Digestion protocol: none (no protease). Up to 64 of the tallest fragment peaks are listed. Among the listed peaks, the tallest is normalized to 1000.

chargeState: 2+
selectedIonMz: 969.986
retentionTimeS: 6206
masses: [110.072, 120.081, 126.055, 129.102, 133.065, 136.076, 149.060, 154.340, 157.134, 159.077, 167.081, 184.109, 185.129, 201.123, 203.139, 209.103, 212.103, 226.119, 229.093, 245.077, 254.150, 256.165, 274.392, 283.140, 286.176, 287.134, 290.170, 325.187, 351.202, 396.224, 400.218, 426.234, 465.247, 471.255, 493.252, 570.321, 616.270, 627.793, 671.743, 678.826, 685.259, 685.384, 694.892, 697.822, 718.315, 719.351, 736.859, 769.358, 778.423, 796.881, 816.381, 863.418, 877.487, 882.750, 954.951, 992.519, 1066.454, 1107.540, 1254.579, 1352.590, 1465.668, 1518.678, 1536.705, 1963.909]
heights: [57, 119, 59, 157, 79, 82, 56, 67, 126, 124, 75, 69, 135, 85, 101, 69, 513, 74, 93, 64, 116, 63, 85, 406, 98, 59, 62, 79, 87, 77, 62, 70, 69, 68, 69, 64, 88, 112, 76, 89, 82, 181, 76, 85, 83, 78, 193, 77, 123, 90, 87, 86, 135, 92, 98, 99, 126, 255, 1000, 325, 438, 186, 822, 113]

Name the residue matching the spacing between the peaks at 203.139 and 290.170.
With a residue mass of 87.032, serine (S) matches the gap of 87.031.

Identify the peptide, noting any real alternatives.
ALTNAVAHVDDM[Oxidation]PNALSAL
P(correct): 99%
Other possibilities: -

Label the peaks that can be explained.
immonium H 110.07
a_2 157.13
int. SA 159.08
int. PN-CO 184.11
b_2 185.13
int. LS 201.12
y_2 203.14
int. AH 209.10
int. PN 212.10
int. PNA 283.14
b_3 286.18
int. TNA 287.13
y_3 290.17
int. PNAL 396.22
b_4 400.22
b_5 471.26
b_6 570.32
b_12++ 627.79
y_7 685.38
b_8 778.42
b_9 877.49
b_10 992.52
b_11 1107.54
b_12 1254.58
b_14 1465.67
b_15-H2O 1518.68
b_15 1536.71

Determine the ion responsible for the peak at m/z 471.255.
The m/z 471.255 peak is b_5, meaning the first 5 residues (ALTNA), charge 1+.

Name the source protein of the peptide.
Hemoglobin subunit alpha (HBA1, P69905), residues 66 to 84.

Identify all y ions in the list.
y2, y3 and y7.

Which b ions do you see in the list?
b2, b3, b4, b5, b6, b8, b9, b10, b11, b12, b14 and b15.